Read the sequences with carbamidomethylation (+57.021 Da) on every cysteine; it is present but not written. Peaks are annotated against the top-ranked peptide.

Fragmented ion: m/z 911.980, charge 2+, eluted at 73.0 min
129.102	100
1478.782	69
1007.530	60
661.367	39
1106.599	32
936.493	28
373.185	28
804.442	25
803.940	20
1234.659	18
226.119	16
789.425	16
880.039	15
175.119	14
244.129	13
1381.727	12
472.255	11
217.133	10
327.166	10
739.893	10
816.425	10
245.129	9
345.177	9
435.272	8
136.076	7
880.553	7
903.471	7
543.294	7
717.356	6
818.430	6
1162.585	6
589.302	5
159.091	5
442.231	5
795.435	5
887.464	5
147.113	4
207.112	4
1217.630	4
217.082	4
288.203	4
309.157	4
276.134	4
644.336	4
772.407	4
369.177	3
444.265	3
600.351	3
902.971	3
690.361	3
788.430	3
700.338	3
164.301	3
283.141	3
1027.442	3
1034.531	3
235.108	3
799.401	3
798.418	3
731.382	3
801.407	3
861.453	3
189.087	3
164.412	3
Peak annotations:
175.12,y1 +R
288.20,y2 +L
435.27,y3 +F
661.37,y5 +PE
789.43,y6 +Q
936.49,y7 +F
1007.53,y8 +A
1106.60,y9 +V
1234.66,y10 +Q
1381.73,y11 +F
1478.78,y12 +P
739.89,y12^2
803.94,y13^2 +K
861.45,y14^2 +D
217.08,b2 +TD
345.18,b3 +K
442.23,b4 +P
589.30,b5 +F
717.36,b6 +Q
816.43,b7 +V
887.46,b8 +A
1034.53,b9 +F
1162.59,b10 +Q
644.34,y5-NH3
1217.63,y10-NH3
731.38,y12-NH3^2
327.17,b3-H2O
798.42,b7-H2O
799.40,b7-NH3
189.09,a2
788.43,a7
902.97,precursor-H2O^2
903.47,precursor-NH3^2
217.13,int PF-CO
226.12,int QP
244.13,int DK
245.13,int PF
276.13,int FQ
373.19,int PFQ
472.26,int PFQV
543.29,int PFQVA
690.36,int PFQVAF
804.44,y13^2 iso1
Assignment: TDKPFQVAFQPEFLR 99%
Mods: none | Molecular formula: C86H127N21O23 | Intensity explained: 74% | Source protein: GDP-mannose 6-dehydrogenase (ALGD2, D7FM80) | Location: 128-142

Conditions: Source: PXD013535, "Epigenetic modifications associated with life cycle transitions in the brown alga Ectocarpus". The analysed material came from Ectocarpus siliculosus. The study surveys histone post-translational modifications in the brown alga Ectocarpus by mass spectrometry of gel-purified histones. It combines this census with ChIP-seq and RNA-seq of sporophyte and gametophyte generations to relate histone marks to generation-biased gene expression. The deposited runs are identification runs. Proteolysis was carried out with trypsin. Mass spectrometer: Q Exactive HF-X. Fragmentation method: HCD.